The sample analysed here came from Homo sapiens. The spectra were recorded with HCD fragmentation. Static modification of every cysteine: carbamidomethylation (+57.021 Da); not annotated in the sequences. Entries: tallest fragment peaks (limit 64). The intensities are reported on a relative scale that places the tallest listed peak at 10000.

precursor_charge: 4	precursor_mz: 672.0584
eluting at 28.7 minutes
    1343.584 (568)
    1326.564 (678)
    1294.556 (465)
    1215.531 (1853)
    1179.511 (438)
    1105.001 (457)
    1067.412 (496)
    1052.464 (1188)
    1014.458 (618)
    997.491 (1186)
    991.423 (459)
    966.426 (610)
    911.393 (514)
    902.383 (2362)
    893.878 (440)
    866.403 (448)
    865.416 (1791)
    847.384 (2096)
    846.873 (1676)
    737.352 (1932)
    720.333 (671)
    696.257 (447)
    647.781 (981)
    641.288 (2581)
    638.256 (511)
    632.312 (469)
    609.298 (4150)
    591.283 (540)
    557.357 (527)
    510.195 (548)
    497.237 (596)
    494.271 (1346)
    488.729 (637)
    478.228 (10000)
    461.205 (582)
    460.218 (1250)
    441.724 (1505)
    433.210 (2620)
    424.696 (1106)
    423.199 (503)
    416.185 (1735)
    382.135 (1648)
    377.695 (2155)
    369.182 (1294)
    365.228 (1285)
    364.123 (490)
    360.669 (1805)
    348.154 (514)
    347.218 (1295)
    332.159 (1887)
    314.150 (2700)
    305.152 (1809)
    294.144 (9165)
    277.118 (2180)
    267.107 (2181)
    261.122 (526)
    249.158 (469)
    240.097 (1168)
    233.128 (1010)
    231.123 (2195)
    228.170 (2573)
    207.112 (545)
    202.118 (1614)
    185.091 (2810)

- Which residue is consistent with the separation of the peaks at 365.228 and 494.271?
  Observed difference: 129.043. Matching residue: glutamate (E). Residue mass: 129.043.

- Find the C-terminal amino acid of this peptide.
  Q, that is, glutamine.

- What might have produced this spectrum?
  VKHEDQQQGEDEHQDKIYPSFQ
Confidence: 99%
Alternatives: none

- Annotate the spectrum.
  478.228 → y4
294.144 → y2
609.298 → b5
185.091 → int PS
314.150 → int PSF-H2O
433.210 → b7++
641.288 → y5
228.170 → b2
902.383 → b15++
267.107 → int HE
277.118 → y2-NH3
737.352 → b6
332.159 → int PSF
305.152 → b5++
360.669 → b6-NH3++
865.416 → b7
846.873 → y14++
382.135 → int HED
494.271 → b4
347.218 → b3-H2O
369.182 → b6++
365.228 → b3
460.218 → y4-H2O
997.491 → y8
424.696 → b7-NH3++
233.128 → int YP-CO
647.781 → b11++
720.333 → b6-NH3
488.729 → b8-NH3++
1014.458 → b17-NH3++
966.426 → b16++
497.237 → b8++
461.205 → y4-NH3
510.195 → int HEDQ
591.283 → b5-H2O
261.122 → int YP
348.154 → int YPS
364.123 → int HED-H2O
1294.556 → b11
893.878 → b15-NH3++

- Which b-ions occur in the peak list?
  b2, b3, b4, b5, b6, b7, b8, b11, b15 and b16.

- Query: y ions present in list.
  y2, y4, y5, y8 and y14.

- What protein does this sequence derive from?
  Beta-casein (CSN2, P05814), residues 39 to 60.